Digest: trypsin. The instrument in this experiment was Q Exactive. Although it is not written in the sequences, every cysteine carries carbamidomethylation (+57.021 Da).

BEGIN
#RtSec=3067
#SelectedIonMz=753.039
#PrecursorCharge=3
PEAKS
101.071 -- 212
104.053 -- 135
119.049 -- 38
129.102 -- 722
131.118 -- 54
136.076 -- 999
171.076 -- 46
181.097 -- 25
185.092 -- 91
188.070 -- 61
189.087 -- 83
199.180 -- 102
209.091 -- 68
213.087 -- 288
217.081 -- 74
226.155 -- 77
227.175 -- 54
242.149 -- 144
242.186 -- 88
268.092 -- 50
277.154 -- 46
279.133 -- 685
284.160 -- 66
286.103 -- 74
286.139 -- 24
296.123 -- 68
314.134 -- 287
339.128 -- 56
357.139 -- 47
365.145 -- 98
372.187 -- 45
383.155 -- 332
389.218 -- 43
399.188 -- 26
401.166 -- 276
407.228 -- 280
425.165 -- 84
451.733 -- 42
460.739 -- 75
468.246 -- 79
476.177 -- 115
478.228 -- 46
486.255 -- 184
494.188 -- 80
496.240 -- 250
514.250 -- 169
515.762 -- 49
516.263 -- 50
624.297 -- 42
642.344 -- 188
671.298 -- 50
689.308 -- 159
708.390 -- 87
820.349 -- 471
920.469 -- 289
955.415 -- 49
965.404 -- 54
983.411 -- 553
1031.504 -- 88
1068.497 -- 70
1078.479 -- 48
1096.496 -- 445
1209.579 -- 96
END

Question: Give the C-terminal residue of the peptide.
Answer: Y, tyrosine.

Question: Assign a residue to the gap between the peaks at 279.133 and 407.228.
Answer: The peaks are 128.095 apart, matching lysine (K) with residue mass 128.095.

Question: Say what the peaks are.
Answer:
  279.133 y2 +PY
  407.228 y3 +K
  708.390 y6 +TSI
  920.469 y8 +PD
  460.739 y8++
  372.187 b4
  689.308 b7 +TSE
  820.349 b8 +M
  983.411 b9 +Y
  1096.496 b10 +L
  1209.579 b11 +I
  389.218 y3-H2O
  451.733 y8-H2O++
  1031.504 y9-NH3
  515.762 y9-H2O++
  671.298 b7-H2O
  965.404 b9-H2O
  1078.479 b10-H2O
  955.415 a9
  1068.497 a10
  171.076 TS-H2O internal
  185.092 PD-CO internal
  189.087 TS internal
  199.180 LI-CO internal
  213.087 PD internal
  217.081 SE internal
  226.155 KP internal
  227.175 LI internal
  242.149 IQ internal
  242.186 IK internal
  277.154 YL internal
  296.123 PDT-H2O internal
  314.134 PDT internal
  401.166 PDTS internal
  514.250 PDTSI internal
  642.344 PDTSIK internal
  101.071 immonium Q
  104.053 immonium M
  136.076 immonium Y
  516.263 y9-H2O++ 13C

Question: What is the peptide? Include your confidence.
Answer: KGGETSEMYLIQPDTSIKPY
How sure: 99%
Other contenders: n/a

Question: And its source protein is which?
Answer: Fibrinogen beta chain (Fgb, Q8K0E8), residues 237 to 256.

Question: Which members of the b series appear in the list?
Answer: b4, b7, b8, b9, b10 and b11.

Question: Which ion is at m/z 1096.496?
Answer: The peak at m/z 1096.496 is assigned to b10, which represents the first 10 residues (KGGETSEMYL), charge 1+.

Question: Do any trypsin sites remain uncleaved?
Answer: missed=1; after K1.